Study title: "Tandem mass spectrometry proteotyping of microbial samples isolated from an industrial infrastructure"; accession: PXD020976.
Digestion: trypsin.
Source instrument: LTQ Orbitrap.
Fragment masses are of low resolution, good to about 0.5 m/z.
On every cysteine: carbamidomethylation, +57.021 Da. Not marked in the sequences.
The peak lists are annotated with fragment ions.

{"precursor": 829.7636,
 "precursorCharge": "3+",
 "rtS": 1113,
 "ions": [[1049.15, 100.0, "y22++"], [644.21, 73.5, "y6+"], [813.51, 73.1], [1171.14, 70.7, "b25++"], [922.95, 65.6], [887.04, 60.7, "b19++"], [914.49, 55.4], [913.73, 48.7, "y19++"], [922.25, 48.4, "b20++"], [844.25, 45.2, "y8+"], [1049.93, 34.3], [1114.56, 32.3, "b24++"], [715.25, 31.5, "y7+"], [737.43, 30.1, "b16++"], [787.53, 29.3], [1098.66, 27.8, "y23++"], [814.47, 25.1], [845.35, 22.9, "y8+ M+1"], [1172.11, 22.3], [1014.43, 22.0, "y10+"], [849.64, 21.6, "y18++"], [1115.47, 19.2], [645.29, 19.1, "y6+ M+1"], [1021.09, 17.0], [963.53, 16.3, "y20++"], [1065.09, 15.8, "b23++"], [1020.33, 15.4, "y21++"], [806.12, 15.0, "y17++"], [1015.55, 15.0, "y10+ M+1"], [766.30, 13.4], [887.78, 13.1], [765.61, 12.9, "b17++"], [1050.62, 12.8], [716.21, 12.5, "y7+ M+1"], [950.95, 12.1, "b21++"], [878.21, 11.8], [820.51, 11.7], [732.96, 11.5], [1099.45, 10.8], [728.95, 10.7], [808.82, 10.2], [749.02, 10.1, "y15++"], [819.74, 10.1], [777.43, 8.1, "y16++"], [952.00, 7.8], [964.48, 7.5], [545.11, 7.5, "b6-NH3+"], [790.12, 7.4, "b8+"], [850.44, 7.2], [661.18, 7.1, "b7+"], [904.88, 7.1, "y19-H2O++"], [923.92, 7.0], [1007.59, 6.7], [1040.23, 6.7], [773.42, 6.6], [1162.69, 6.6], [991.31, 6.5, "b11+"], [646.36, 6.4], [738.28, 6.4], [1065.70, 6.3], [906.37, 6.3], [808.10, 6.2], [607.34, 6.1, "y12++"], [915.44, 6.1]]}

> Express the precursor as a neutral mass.
2486.269 Da, which is the difference m/z − 1.00728 multiplied by 3.

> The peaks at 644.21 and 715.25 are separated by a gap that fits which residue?
It works out to 71.04, which fits alanine (A) (residue mass 71.04).

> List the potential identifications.
GAYVGNVESGGPADKAGIEAGDIVLK (99%)